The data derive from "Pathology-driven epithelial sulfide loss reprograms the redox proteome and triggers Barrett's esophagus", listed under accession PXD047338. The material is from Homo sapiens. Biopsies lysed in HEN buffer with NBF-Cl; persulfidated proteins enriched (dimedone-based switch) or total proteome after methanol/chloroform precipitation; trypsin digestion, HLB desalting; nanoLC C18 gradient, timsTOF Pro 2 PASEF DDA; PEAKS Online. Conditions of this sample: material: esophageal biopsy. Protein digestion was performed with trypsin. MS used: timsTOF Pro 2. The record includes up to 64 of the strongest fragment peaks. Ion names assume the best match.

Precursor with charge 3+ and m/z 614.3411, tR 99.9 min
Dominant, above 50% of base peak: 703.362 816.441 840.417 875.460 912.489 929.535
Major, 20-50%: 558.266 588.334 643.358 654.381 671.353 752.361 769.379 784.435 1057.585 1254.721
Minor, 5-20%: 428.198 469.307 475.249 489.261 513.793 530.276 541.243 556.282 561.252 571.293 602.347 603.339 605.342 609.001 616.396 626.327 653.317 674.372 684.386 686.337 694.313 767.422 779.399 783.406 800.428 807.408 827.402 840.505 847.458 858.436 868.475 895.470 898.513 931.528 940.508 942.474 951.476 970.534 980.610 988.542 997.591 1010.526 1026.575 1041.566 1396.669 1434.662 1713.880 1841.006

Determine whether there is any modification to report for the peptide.
No modification to report.

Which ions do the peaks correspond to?
  475.249 y4
  541.243 b4-NH3
  558.266 b4
  588.334 y5
  643.358 a5
  671.353 b5
  686.337 y6-NH3
  703.362 y6
  784.435 b6
  816.441 y7
  895.470 b7-NH3
  912.489 b7
  929.535 y8
  1057.585 y9
  1841.006 p

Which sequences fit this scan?
KYEHLLQLLDLAQEK (confidence 0.99)

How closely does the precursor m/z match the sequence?
Error in ppm: -4.3 (calculated m/z 614.3438).

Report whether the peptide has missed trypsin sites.
1, C-terminal to K1.

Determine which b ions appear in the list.
b4, b5, b6 and b7.

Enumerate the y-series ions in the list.
y4, y5, y6, y7, y8 and y9.